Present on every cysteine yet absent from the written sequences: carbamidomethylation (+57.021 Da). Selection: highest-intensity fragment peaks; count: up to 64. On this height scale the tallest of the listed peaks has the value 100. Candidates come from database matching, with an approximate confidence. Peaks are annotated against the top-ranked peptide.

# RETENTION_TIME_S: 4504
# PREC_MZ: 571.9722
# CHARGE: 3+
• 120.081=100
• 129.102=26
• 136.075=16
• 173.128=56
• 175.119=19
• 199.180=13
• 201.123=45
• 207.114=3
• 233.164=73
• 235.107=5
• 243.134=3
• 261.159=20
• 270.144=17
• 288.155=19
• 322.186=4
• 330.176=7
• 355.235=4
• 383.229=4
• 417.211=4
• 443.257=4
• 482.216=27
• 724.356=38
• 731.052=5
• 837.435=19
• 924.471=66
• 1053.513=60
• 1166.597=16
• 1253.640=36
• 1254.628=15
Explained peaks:
- immonium F, 120.08
- int SL-CO, 173.13
- y1, 175.12
- int SL, 201.12
- int FS-CO, 207.11
- a2, 233.16
- int FS, 235.11
- int LE, 243.13
- b2, 261.16
- int SLS-H2O, 270.14
- int SLS, 288.16
- y2, 322.19
- b3-H2O, 330.18
- int SLK[GG], 443.26
- y3, 482.22
- y4, 724.36
- y5, 837.44
- y6, 924.47
- y7, 1053.51
- y8, 1166.60
- y9, 1253.64
Ranked matches:
1. IFSLSLESLK[GG]CFR (99%)
Mods: a diglycine remnant of ubiquitin on K10
Elemental formula: C77H124N20O22S
Calculated mass: 1712.8920 Da
Precursor mass error: +1.6 ppm
Bond coverage: 10 of 12

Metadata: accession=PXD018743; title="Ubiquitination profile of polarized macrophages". The origin of the sample is Mus musculus. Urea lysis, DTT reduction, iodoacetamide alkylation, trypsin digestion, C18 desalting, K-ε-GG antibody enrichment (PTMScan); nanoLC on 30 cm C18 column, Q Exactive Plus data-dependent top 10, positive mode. The sample: material: macrophages; treatment: lipopolysaccharide; extract: K-ε-GG ubiquitin remnant peptide enrichment. Peptides were generated by digestion with trypsin. Fragmentation method: HCD.